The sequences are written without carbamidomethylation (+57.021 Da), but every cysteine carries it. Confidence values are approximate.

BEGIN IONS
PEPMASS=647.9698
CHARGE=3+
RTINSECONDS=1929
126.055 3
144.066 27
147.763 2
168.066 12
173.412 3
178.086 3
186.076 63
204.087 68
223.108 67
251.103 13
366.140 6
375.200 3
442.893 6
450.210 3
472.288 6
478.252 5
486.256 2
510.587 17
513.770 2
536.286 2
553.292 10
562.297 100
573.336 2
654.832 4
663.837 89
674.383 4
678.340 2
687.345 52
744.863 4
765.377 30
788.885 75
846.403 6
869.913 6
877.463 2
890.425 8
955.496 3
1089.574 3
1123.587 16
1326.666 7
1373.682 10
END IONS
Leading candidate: SYPASGHTTPLSR + O-linked sugar of composition HexNAc2Hex1 (+568.212 Da) (site open), fairly high
Measured neutral mass: 1940.888 Da
Peak labels: 562.297 = y11 2+, 788.885 = Y1 2+, 204.087 = oxonium HexNAc, 223.108 = a2, 186.076 = oxonium HexNAc-H2O, 687.345 = Y0 2+, 144.066 = oxonium HexNAc fragment, 1123.587 = y11, 251.103 = b2, 168.066 = oxonium HexNAc-2H2O, 1373.682 = Y0, 553.292 = y11-H2O 2+, 366.140 = oxonium HexHexNAc, 472.288 = y4, 478.252 = y9 2+, 674.383 = y6, 955.496 = y9, 375.200 = y11 3+, 450.210 = internal PASGH, 513.770 = y10 2+, 573.336 = y5

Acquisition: This one is from Homo sapiens. Recorded for this sample: strain: OVCAR-3; material: secretome (conditioned culture medium); genotype: COSMC knockout (SimpleCell); medium: RPMI 1640 with 10% fetal calf serum; health: ovarian cancer; extract: VVA lectin weak affinity chromatography Tn-glycopeptide enrichment. Proteins were proteolysed with trypsin. MS instrument: Orbitrap Fusion | fragmentation: HCD.